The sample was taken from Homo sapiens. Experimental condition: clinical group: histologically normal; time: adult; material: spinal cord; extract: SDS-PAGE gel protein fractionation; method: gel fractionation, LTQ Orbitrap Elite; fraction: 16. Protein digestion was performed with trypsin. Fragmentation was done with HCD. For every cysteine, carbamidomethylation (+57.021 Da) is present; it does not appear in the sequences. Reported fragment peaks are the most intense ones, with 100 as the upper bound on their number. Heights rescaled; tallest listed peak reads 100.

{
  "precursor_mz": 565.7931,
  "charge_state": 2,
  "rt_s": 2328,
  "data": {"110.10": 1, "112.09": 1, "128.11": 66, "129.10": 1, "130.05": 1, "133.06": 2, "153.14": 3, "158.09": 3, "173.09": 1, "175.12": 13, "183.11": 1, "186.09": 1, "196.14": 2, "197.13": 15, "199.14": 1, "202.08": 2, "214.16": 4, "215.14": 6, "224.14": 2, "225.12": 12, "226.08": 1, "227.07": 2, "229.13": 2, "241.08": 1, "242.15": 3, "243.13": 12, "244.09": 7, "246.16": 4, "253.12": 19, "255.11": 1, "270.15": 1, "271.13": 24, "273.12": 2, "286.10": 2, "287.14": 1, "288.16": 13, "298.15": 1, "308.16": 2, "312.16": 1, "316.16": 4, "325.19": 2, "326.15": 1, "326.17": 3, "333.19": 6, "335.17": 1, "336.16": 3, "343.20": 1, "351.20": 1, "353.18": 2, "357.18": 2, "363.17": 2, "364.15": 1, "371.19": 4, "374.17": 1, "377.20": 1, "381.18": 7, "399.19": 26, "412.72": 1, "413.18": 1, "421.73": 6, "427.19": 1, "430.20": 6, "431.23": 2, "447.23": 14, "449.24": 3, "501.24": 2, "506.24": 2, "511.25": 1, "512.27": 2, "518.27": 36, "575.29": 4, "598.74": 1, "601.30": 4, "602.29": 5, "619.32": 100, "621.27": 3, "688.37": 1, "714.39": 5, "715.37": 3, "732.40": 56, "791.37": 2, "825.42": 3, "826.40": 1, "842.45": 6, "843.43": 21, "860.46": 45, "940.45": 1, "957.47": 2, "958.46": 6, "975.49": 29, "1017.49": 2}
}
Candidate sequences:
  [Acetyl]-LDQLTANSAR: very high
PTMs: acetylation on the N-terminus | Calculated monoisotopic mass: 1129.5728 Da | Error: -1.0 ppm | Protein's organism: Homo sapiens | Measured neutral mass: 1129.572 Da | Order taken from the database: none
Peak labels:
immonium R-NH3	112.09
a1	128.11
y1-NH3	158.09
int(TA)	173.09
y1	175.12
int(AN)	186.09
int(LT-H2O)	197.13
int(NS)	202.08
int(QL-CO)	214.16
int(LT)	215.14
y2-NH3	229.13
int(QL)	242.15
a2	243.13
int(DQ)	244.09
y2	246.16
b2-H2O	253.12
int(ANS-H2O)	255.11
b2	271.13
int(ANS)	273.12
int(TAN)	287.14
y3-NH3	316.16
int(QLT-H2O)	325.19
y3	333.19
int(QLT)	343.20
int(DQL)	357.18
a3	371.19
int(TANS)	374.17
b3-H2O	381.18
b3	399.19
y8-H2O²⁺	421.73
y4-NH3	430.20
y4	447.23
y5-NH3	501.24
b4	512.27
y5	518.27
y6-H2O	601.30
y6-NH3	602.29
y6	619.32
y7-H2O	714.39
y7-NH3	715.37
y7	732.40
y8-H2O	842.45
y8-NH3	843.43
y8	860.46
y9-H2O	957.47
y9-NH3	958.46
y9	975.49